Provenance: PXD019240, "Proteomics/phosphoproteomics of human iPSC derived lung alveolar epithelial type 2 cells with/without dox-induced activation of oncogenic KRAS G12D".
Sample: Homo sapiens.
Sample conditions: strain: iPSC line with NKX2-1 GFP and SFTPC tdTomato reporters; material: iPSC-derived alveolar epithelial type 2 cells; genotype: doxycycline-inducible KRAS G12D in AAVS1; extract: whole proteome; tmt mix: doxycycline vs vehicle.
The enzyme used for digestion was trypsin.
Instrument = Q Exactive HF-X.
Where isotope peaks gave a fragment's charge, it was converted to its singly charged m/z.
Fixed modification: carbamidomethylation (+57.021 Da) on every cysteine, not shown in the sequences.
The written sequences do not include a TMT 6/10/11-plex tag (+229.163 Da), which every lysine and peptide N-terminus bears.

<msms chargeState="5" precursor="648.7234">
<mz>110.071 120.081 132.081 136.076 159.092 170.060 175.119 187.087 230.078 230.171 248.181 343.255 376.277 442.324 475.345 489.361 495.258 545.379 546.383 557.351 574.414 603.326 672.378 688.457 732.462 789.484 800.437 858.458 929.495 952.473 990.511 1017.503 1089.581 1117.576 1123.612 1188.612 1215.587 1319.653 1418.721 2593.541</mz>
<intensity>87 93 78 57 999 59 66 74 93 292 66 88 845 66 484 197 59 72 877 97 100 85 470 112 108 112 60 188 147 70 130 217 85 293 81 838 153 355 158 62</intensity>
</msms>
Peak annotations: 110.071: imm(H) | 120.081: imm(F) | 159.092: imm(W) | 175.119: y1 | 230.171: tag ion | 603.326: y4 | 952.473: b7-H2O
Call: FSFSGNTLVSSSADPEGHFETPIWIER
ID confidence: 0.60